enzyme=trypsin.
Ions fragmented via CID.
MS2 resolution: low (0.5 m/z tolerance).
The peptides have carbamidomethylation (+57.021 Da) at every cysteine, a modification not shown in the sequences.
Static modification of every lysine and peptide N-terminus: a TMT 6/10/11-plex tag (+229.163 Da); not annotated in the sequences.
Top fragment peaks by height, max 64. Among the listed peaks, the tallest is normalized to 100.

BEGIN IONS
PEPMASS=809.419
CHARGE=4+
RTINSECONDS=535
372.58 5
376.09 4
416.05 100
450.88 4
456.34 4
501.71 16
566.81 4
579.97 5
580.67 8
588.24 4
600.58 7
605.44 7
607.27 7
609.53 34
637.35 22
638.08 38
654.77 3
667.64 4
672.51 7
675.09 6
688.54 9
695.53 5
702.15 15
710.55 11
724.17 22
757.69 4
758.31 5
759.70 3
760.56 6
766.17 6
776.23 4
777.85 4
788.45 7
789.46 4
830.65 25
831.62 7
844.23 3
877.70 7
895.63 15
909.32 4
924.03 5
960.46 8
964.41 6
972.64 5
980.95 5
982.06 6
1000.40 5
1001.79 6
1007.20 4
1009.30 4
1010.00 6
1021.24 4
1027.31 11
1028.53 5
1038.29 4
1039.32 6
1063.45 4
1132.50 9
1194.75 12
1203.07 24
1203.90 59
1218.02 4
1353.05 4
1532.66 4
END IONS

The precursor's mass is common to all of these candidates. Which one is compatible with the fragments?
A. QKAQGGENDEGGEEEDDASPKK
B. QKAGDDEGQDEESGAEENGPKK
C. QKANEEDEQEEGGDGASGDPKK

Select C (QKANEEDEQEEGGDGASGDPKK).

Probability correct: 99%
Fragment assignments: 416.05 (y3^2+), 450.88 (b4^2+), 501.71 (y5^2+), 579.97 (b6^2+), 609.53 (y8^2+), 637.35 (b7^2+), 695.53 (y10^2+), 702.15 (b8^2+), 724.17 (y11^2+), 788.45 (y12^2+), 830.65 (y3), 831.62 (y3 iso1), 1203.07 (b19^2+)